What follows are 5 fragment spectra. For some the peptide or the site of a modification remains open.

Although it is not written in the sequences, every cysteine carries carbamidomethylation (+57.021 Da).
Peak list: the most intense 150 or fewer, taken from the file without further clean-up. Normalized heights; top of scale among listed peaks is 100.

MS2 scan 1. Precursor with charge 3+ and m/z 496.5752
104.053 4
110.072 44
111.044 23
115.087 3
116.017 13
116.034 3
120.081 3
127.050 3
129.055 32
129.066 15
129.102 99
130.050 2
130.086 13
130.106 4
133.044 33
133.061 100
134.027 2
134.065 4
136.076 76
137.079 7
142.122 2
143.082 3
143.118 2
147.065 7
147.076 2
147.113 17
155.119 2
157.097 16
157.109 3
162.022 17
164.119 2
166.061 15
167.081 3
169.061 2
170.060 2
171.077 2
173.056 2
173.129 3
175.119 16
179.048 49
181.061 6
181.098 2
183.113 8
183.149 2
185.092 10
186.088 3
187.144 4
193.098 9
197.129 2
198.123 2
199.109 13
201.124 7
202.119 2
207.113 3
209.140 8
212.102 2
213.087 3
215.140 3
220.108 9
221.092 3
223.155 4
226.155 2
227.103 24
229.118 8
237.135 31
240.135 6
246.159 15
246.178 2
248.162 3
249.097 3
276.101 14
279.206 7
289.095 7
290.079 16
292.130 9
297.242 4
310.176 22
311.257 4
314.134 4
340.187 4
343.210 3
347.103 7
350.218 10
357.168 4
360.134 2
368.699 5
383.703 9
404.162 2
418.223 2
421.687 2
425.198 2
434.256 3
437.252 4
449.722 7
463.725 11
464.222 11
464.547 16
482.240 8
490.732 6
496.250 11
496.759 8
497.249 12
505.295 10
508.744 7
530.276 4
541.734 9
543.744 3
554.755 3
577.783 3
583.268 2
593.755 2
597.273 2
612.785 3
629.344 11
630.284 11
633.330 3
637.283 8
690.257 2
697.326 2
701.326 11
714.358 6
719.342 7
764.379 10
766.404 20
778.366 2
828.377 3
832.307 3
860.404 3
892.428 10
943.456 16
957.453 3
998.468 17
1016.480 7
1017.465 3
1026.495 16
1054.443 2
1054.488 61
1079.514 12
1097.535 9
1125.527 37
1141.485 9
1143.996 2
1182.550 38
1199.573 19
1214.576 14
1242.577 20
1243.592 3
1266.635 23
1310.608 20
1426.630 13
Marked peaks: nothing assigned
Plausible peptides: unassigned

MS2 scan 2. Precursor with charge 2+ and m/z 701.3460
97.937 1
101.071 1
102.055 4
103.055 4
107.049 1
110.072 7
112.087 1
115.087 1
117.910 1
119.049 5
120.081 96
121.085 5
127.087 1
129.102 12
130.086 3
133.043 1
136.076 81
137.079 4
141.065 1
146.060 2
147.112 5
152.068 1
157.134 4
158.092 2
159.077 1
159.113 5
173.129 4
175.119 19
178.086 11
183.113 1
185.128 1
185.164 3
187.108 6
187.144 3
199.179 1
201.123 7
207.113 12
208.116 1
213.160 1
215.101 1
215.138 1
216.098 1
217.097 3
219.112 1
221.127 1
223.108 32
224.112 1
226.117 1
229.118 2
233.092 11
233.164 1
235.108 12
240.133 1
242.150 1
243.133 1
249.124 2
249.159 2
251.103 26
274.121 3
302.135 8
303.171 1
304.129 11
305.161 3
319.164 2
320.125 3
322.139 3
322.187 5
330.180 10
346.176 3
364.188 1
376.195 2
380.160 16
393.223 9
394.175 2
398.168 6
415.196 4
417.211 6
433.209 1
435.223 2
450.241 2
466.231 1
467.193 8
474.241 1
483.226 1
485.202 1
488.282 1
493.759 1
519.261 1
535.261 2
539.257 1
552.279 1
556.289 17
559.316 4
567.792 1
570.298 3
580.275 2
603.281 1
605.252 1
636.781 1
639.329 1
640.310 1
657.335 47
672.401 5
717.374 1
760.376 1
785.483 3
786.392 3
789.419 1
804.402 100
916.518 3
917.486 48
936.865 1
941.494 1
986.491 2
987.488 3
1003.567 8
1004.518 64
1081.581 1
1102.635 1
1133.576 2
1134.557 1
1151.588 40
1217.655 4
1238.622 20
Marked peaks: nothing assigned
Plausible peptides: no confident match

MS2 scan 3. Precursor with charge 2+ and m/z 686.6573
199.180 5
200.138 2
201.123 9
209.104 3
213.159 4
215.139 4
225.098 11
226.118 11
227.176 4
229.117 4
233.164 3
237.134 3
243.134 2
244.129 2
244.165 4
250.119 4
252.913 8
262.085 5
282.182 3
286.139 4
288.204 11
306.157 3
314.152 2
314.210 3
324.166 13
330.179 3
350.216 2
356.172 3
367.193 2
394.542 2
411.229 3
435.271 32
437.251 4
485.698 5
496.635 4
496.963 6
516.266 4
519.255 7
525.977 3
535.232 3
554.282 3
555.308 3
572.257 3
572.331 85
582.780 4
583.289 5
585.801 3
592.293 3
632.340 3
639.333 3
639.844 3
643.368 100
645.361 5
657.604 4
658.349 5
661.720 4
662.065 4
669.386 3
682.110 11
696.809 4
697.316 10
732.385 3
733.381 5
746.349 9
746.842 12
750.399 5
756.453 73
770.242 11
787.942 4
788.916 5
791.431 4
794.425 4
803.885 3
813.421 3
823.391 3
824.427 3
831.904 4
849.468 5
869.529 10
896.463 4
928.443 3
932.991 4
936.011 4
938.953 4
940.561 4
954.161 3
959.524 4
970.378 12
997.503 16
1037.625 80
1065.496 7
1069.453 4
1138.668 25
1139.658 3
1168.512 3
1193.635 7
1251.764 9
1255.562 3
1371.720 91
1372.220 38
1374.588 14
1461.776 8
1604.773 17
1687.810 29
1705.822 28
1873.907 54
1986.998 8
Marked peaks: nothing assigned
Plausible peptides: no reliable match

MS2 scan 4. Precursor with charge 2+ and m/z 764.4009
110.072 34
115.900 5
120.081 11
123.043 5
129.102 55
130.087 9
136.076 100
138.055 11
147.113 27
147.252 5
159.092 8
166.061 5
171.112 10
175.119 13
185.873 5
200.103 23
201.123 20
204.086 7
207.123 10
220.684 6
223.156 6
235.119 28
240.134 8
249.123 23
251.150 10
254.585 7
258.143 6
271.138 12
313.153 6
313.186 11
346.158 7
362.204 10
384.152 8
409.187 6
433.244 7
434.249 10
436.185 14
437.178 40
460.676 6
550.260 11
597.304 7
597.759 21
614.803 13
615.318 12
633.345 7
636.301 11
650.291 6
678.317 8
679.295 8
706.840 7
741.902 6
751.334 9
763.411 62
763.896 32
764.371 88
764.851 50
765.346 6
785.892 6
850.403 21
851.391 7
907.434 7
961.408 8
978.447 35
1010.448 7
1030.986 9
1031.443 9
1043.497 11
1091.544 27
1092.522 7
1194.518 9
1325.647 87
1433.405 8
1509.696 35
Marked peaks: nothing assigned
Plausible peptides: none found

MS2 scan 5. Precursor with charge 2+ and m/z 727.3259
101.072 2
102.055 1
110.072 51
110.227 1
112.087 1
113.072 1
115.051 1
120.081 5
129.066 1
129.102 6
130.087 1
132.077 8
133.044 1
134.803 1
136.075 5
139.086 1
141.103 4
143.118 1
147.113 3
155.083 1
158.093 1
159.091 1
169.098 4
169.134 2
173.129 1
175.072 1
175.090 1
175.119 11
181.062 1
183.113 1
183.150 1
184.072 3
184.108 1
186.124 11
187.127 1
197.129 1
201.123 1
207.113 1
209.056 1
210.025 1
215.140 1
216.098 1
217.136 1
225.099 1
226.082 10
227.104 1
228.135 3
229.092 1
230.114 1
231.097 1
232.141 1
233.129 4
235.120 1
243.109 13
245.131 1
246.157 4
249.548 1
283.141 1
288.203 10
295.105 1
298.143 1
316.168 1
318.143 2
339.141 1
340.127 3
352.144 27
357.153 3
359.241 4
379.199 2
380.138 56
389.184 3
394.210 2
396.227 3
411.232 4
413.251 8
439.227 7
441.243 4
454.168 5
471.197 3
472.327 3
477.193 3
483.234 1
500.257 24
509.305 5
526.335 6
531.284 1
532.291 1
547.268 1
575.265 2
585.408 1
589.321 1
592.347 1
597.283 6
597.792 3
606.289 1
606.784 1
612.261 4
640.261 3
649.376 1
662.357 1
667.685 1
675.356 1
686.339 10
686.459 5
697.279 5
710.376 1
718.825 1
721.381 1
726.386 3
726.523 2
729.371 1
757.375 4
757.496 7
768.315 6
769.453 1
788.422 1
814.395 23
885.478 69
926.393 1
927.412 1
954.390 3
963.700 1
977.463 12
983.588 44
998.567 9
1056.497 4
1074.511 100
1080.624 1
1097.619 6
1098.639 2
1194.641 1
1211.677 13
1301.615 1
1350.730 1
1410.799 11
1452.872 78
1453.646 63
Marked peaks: nothing assigned
Plausible peptides: no peptide assigned

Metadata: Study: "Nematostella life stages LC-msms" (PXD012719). Source organism: Nematostella vectensis. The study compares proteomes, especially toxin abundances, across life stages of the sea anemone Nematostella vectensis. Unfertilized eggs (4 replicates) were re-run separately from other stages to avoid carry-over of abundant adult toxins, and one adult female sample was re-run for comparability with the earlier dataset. Protease for the digest: trypsin. The mass spectrometer was Q Exactive. The peak lists were processed by MaxQuant, which moves fragments of known charge to their 1+ m/z.